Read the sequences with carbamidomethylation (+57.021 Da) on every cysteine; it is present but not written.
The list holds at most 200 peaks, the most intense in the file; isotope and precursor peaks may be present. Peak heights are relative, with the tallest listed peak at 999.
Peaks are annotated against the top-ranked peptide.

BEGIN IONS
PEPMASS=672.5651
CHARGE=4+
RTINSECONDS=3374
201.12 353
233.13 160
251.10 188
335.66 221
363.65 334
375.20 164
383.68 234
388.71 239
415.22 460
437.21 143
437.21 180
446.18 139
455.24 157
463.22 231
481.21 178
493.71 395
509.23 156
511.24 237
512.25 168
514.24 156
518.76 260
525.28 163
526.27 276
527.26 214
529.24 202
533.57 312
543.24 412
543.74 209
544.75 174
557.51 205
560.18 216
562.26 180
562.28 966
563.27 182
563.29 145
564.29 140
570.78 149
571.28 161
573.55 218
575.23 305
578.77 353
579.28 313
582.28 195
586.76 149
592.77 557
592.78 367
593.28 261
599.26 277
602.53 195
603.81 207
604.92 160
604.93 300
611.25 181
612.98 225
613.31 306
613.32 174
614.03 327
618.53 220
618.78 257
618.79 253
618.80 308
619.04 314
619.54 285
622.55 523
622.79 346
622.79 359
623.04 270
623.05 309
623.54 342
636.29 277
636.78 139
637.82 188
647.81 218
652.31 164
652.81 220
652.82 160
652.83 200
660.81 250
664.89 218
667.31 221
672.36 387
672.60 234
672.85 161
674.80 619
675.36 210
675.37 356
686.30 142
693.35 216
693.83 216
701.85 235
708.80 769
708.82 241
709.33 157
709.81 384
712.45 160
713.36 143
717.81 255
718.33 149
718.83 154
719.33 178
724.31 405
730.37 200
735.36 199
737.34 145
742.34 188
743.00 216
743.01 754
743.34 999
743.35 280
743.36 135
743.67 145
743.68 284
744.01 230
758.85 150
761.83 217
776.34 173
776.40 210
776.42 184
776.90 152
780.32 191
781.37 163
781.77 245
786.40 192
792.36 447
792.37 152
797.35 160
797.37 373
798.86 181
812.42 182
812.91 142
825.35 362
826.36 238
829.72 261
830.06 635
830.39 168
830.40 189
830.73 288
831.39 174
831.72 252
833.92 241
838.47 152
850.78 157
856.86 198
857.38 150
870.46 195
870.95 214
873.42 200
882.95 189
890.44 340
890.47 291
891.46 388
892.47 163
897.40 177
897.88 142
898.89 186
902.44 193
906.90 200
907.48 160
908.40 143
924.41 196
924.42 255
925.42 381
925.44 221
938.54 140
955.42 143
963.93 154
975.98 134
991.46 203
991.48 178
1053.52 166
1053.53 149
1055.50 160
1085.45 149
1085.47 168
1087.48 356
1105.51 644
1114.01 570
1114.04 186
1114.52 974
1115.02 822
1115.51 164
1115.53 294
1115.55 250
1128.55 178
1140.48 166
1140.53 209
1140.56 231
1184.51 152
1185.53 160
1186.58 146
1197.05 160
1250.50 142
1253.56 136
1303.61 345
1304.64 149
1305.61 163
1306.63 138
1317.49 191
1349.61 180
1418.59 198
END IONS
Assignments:
- y4+, 562.28
- y5+ +I, 675.36
- y6+ +T, 776.40
- y6++, 388.71
- y7+ +N, 890.47
- y8+ +Y, 1053.52
- y8++, 527.26
- y9+ +S, 1140.56
- y9++, 570.78
- y10+ +Y, 1303.61
- y10++, 652.31
- y11++ +V, 701.85
- y18++, 1114.01
- y18+++, 743.01
- y19+++ +Y, 797.37
- y20+++ +P, 829.72
- b2+ +SI, 201.12
- b8+, 924.42
- y7-NH3+, 873.42
- y7-NH3++, 437.21
- y9-NH3++, 562.26
- y18-NH3++, 1105.51
- b20-NH3++, 1197.05
- int. PDNHF, 611.25
- y4+ M+1, 563.29
- y9++ M+1, 571.28
- y10++ M+1, 652.81
- y10++ M+1, 652.82
- y18+++ M+1, 743.34
- y18+++ M+1, 743.35
- y20+++ M+1, 830.06
- y20+++ M+2, 830.39
- y20+++ M+2, 830.40
- y20+++ M+3, 830.73
- b8+ M+1, 925.44
- y18++ M+1, 1114.52
- y18++ M+2, 1115.02
- y18++ M+3, 1115.51
Putative IDs:
1) SIPYPDNHFDVVYSYNTIFHMK: 0.99
Calculated monoisotopic mass: 2686.2526 Da
Precursor mass error: -7.9 ppm
Explained intensity: 26%
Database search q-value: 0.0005
Source protein: Ubiquinone biosynthesis O-methyltransferase, mitochondrial (NEF87_001614, A0ABY6HS85)
Residues: 81-102
Observed mass: 2686.231 Da

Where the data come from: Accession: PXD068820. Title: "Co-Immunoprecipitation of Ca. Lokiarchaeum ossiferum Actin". Species of origin: Candidatus Lokiarchaeum ossiferum. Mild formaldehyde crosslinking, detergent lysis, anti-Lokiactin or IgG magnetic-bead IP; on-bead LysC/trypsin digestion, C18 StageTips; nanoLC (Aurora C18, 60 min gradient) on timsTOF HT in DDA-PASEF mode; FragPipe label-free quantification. The protease used was trypsin. Which instrument? timsTOF HT.